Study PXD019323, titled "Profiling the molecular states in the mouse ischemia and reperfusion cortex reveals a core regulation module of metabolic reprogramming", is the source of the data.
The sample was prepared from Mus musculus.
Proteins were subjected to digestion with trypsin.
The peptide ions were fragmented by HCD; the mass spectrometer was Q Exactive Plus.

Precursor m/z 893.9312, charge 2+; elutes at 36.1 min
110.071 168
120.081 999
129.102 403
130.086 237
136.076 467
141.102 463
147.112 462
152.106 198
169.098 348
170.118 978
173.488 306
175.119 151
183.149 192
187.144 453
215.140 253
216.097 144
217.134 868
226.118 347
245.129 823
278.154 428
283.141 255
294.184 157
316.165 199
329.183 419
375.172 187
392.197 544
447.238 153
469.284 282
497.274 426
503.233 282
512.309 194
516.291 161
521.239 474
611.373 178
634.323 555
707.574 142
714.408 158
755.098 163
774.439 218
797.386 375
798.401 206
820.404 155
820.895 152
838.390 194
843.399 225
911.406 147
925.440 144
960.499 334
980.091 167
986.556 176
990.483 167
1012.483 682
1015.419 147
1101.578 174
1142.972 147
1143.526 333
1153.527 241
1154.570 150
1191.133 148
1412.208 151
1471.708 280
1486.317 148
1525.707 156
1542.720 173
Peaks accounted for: y1 = 147.112, y2 = 278.154, y3 = 392.197, y4 = 521.239, y5 = 634.323, y6 = 797.386, y7 = 925.440, y8 = 1012.483, y9 = 1143.526, y12 = 1471.708, y13 = 1542.720, y14²⁺ = 820.404, b2 = 245.129, b3 = 316.165, b9 = 990.483, b10 = 1153.527, y1-H2O = 129.102, y1-NH3 = 130.086, y3-NH3 = 375.172, y4-H2O = 503.233, y13-NH3 = 1525.707, a2 = 217.134, internal PA-CO = 141.102, internal PA = 169.098, internal SQ = 216.097, internal PAG = 226.118, internal PAGG = 283.141, internal GGK[hydroxyisobutyryl] = 329.183, internal PAGGK[hydroxyisobutyryl] = 497.274, imm. F = 120.081, imm. Y = 136.076
First choice: FPAGGK[hydroxyisobutyryl]MSQYLENMK [85%]
PTMs: hydroxyisobutyrylation on K6
Theoretical neutral mass: 1785.8430 Da
Error: +2.7 ppm
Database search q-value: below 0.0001
Protein match: NADH-cytochrome b5 reductase 3 (Cyb5r3, Q9DCN2)
Residues the ladder does not order: G4-K6